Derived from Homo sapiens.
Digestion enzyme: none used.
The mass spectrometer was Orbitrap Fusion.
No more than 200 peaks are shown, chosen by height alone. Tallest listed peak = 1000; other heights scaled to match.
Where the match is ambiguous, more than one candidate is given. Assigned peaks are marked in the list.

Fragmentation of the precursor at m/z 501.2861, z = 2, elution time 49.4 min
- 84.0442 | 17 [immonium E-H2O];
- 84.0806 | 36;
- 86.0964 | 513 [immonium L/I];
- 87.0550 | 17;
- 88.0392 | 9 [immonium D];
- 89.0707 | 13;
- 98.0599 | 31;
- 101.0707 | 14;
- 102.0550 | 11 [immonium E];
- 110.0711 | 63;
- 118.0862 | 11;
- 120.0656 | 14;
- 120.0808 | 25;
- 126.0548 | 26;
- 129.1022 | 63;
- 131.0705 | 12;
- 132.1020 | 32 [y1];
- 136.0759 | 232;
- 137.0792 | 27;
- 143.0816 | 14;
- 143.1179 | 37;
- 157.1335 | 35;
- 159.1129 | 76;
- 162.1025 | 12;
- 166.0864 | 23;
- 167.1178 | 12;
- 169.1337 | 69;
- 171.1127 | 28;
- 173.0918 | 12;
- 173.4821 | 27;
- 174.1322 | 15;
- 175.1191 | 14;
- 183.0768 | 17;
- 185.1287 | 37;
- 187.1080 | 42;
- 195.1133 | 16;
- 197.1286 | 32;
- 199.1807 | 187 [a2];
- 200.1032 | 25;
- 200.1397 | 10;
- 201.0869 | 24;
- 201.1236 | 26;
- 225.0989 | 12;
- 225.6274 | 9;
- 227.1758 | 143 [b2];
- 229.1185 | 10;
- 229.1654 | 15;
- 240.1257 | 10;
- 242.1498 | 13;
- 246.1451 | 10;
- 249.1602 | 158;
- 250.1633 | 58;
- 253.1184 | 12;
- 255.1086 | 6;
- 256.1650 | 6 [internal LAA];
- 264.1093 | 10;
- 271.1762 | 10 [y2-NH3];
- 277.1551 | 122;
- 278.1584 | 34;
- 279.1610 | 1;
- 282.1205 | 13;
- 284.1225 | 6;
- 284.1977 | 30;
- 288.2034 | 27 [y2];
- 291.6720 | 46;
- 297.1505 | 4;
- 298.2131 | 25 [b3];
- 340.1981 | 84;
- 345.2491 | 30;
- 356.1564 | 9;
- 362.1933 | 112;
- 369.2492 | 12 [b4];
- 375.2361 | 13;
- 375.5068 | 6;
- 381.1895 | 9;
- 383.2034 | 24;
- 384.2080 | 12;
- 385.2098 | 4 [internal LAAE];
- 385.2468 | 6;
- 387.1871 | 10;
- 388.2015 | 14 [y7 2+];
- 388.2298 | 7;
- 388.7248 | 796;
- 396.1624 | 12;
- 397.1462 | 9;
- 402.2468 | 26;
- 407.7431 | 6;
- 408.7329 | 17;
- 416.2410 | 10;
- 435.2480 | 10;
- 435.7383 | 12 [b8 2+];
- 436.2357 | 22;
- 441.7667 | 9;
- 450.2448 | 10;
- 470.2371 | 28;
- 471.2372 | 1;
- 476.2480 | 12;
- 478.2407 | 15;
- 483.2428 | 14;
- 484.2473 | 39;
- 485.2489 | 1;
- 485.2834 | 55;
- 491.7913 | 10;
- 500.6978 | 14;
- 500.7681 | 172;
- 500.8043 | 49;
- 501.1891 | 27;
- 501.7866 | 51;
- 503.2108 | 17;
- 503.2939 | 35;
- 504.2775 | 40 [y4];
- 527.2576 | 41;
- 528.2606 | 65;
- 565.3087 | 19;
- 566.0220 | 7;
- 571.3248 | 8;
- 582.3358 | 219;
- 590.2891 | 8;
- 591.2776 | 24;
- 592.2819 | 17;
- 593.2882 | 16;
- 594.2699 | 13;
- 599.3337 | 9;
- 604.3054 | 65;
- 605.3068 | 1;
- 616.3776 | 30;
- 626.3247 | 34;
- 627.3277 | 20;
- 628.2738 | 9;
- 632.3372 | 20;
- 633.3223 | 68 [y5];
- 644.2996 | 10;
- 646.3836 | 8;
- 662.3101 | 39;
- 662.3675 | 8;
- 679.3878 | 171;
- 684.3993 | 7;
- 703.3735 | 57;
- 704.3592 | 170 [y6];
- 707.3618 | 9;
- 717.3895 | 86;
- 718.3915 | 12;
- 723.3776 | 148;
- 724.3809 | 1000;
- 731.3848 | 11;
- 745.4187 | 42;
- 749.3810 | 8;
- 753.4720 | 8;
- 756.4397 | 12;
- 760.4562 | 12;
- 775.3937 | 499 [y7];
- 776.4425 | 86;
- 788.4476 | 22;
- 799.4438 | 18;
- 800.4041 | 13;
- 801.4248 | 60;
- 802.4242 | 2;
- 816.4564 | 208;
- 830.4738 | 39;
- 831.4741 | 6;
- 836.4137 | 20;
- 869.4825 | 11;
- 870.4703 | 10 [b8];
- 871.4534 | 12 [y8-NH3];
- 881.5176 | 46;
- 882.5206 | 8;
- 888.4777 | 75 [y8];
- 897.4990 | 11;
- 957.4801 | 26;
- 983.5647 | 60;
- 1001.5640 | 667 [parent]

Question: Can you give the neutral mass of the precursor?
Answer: 1000.558 Da = 2 × (m/z − 1.00728).

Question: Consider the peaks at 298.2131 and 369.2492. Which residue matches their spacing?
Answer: The residue mass of alanine (A) is 71.0371, which matches the gap of 71.0361.

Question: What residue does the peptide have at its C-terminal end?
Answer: L/I, leucine or isoleucine.

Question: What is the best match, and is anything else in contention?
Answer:
* ILAAETDRL	0.99
Looks chimeric with: YLPVGSHNL/2 at m/z 500.27, with 246.15 -> y2, 277.16 -> b2, 383.20 -> y3, 470.24 -> y4, 527.26 -> y5, 626.32 -> y6, 723.38 -> y7